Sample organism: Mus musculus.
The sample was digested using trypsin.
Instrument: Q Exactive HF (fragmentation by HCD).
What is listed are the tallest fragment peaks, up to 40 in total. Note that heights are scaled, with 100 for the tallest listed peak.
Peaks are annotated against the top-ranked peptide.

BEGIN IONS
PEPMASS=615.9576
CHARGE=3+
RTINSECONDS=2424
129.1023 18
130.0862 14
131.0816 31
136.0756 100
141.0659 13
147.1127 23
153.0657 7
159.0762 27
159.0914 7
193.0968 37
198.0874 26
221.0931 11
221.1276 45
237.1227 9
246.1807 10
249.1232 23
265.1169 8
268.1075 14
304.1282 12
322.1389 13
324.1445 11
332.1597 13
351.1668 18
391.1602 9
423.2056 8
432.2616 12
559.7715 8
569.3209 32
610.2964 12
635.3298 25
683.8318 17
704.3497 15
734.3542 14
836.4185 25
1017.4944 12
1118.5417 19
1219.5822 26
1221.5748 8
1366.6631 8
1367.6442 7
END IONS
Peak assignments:
136.0756 Y immonium
193.0968 int GY-CO
569.3209 y4
131.0816 a2
159.0762 b2
198.0874 b3-H2O
147.1127 y1
129.1023 y1-H2O
683.8318 y10²⁺
130.0862 y1-NH3
734.3542 y11²⁺
141.0659 b2-H2O
322.1389 int GYT
304.1282 int GYT-H2O
432.2616 y3
324.1445 int HW
221.0931 int GY
246.1807 y2
237.1227 int YT-CO
1366.6631 y10
265.1169 int YT
159.0914 W immonium
Shortlist: {"ASGYTLTSYWM(+15.99)HWVK": 0.99}
Molecular formula: C87H120N20O23S
Calculated mass: 1844.8556 Da
Precursor mass error: -2.5 ppm
Bonds covered: 7 of 14
Source protein: HC protein (HC, A0A0C6E3V3)
Residues: 43-57